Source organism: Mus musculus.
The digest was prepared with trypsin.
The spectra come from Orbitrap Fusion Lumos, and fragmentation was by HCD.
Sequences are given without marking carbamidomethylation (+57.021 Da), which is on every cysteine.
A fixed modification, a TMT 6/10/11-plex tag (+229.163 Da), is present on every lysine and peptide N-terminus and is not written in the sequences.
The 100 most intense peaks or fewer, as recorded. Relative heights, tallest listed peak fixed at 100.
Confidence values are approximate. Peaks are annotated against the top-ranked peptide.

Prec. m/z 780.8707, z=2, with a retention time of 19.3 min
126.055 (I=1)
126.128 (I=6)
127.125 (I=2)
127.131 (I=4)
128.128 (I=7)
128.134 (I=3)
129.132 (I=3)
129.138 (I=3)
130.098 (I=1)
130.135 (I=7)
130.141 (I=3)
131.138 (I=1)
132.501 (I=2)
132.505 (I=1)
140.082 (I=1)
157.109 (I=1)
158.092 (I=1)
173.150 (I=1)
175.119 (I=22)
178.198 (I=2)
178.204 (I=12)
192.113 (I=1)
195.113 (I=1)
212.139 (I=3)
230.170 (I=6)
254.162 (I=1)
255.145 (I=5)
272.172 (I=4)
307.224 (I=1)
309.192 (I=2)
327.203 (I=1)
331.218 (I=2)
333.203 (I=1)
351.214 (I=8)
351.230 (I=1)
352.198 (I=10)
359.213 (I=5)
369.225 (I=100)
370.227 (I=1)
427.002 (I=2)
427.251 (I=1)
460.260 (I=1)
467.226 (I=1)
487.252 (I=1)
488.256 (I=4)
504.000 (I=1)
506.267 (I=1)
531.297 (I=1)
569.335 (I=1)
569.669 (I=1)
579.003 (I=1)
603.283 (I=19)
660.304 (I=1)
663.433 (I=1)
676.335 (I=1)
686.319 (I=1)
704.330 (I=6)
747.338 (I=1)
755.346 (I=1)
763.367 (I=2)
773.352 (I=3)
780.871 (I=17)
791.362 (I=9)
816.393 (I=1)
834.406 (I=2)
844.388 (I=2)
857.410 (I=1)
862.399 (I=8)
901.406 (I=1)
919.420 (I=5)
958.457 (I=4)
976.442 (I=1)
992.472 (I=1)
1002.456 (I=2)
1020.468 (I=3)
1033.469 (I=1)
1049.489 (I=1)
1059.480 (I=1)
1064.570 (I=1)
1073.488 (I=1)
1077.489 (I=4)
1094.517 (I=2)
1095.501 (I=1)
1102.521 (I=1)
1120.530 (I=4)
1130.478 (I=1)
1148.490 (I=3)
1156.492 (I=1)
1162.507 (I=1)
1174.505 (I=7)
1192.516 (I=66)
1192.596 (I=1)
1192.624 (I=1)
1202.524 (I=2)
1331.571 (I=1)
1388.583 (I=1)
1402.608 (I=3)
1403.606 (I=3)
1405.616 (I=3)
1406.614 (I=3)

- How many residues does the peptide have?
  13 residues long.

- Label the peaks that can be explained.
  175.119 is y1 +R, 272.172 is y2 +P, 369.225 is y3 +P, 857.410 is y9, 958.457 is y10 +T, 1073.488 is y11 +D, 1202.524 is y12 +E, 359.213 is b1 +E, 488.256 is b2 +E, 603.283 is b3 +D, 704.330 is b4 +T, 791.362 is b5 +S, 862.399 is b6 +A, 919.420 is b7 +G, 1020.468 is b8 +T, 1077.489 is b9 +G, 1192.516 is b10 +D, 157.109 is y1-H2O, 158.092 is y1-NH3, 254.162 is y2-H2O, 255.145 is y2-NH3, 351.214 is y3-H2O, 352.198 is y3-NH3, 467.226 is y4-NH3, 686.319 is b4-H2O, 773.352 is b5-H2O, 844.388 is b6-H2O, 901.406 is b7-H2O, 1002.456 is b8-H2O, 1059.480 is b9-H2O, 1174.505 is b10-H2O, 331.218 is a1, 460.260 is a2, 676.335 is a4, 763.367 is a5, 834.406 is a6, 992.472 is a8, 1049.489 is a9, 780.871 is precursor 2+, 195.113 is int PP, 230.170 is intact tag, 126.128 is reporter, 127.125 is reporter, 127.131 is reporter, 128.128 is reporter, 128.134 is reporter, 129.132 is reporter, 129.138 is reporter, 130.135 is reporter, 130.141 is reporter, 131.138 is reporter, 370.227 is y3 isotope

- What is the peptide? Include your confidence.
  EEDTSAGTGDPPR (99%)